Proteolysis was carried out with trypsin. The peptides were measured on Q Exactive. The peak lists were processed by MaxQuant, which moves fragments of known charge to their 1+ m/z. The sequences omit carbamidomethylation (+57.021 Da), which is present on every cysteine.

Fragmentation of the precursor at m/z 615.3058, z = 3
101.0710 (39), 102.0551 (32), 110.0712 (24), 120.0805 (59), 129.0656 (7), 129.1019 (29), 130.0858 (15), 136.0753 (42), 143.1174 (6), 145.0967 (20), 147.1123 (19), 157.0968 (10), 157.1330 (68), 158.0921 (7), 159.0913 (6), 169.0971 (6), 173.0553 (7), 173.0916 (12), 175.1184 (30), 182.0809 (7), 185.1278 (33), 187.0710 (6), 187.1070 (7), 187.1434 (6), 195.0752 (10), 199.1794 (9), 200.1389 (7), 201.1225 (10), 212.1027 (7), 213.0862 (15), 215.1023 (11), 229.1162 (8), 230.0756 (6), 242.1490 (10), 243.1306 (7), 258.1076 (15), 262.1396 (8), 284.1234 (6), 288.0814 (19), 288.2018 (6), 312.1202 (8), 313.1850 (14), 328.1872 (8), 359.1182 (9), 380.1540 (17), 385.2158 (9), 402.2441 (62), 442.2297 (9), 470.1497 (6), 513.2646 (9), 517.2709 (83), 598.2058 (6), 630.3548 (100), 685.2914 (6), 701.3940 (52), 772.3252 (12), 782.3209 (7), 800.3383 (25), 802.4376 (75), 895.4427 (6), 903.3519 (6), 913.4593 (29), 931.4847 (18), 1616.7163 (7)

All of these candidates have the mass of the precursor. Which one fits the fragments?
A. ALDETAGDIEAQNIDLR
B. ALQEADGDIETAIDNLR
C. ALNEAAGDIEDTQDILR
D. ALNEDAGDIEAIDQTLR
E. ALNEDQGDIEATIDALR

B
Matched fragment ions of the b and y series: 4 for A, 13 for B, 3 for C, 3 for D and 3 for E.

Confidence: 99%
Peak annotations: {"101.0710": "Q immonium", "102.0551": "E immonium", "145.0967": "internal TA-CO", "157.1330": "a2", "158.0921": "y1-NH3", "173.0553": "internal DG", "173.0916": "internal TA", "175.1184": "y1", "185.1278": "b2", "187.0710": "internal AD", "201.1225": "internal DI-CO", "229.1162": "internal DI", "230.0756": "internal DN", "242.1490": "internal LQ", "243.1306": "internal IE", "258.1076": "internal QE", "288.0814": "internal DGD", "288.2018": "y2", "313.1850": "b3", "359.1182": "internal ADGD", "385.2158": "y3-NH3", "402.2441": "y3", "442.2297": "b4", "513.2646": "b5", "517.2709": "y4", "630.3548": "y5", "701.3940": "y6", "782.3209": "b8-H2O", "800.3383": "b8", "802.4376": "y7", "931.4847": "y8"}